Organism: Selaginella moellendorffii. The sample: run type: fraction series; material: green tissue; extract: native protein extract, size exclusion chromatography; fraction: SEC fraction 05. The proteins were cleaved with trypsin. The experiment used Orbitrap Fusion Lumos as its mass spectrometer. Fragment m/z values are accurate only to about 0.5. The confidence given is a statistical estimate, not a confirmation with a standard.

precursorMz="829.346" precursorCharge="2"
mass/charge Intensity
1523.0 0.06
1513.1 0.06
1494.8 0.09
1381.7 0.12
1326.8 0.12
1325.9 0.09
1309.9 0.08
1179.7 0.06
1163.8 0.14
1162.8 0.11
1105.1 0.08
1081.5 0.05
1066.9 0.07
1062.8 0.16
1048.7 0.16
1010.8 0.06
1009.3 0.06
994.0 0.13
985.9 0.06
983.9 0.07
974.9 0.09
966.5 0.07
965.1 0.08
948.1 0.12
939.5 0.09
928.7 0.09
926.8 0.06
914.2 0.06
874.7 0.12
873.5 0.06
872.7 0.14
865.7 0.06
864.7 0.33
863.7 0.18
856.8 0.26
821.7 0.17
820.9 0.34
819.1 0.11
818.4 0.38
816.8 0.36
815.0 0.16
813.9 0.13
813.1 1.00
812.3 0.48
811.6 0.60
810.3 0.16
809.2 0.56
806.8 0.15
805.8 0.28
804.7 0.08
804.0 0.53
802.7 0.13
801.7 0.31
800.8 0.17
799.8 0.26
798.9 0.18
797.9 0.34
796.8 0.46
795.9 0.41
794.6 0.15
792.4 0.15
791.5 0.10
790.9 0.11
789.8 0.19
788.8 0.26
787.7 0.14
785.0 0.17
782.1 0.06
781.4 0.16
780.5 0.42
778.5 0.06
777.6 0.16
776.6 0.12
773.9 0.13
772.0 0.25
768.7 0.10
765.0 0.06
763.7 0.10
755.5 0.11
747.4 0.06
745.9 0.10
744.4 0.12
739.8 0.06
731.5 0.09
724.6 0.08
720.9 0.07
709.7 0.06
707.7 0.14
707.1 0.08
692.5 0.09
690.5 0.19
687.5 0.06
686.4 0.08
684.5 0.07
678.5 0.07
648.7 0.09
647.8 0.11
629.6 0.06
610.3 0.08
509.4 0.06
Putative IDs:
#1 M(+15.99)NAM(+31.99)NNASENASDLK, 35%
Marked peaks:
| m/z | ion |
|---|---|
| 610.3 | b5 |
| 707.1 | b6-NH3 |